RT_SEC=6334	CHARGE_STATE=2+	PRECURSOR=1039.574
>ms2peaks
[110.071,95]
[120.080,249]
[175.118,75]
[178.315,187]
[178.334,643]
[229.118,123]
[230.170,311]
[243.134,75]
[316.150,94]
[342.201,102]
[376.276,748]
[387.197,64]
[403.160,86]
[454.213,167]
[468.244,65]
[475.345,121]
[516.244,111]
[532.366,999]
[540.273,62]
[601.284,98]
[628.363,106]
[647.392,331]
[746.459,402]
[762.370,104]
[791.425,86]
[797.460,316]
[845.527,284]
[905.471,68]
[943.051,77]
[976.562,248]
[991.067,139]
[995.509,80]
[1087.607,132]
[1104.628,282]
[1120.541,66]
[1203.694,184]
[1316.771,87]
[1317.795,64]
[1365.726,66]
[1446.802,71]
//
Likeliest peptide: LGFSEVELVQMVVDGVK[TMT6plex], probability 0.99
Calculated mass: 2077.1332 Da
Share of listed intensity explained: 65%
Fragment matches: 120.080: imm(F), 229.118: internal EV, 230.170: cleaved tag, 243.134: internal EL, 316.150: internal SEV, 342.201: internal VEL, 376.276: y(1), 475.345: y(2), 516.244: b(5)-H2O, 532.366: y(3), 647.392: y(4), 746.459: y(5), 762.370: b(7), 845.527: y(6), 976.562: y(7), 1087.607: y(8)-NH3, 1104.628: y(8), 1203.694: y(9), 1316.771: y(10)

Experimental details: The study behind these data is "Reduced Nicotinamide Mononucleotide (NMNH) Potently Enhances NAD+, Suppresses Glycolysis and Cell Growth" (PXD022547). Organism: Homo sapiens. Sample details: material: cultured cells. Enzymatic digestion was performed using trypsin. MS2 spectra: HCD, acquired on Orbitrap Fusion Lumos.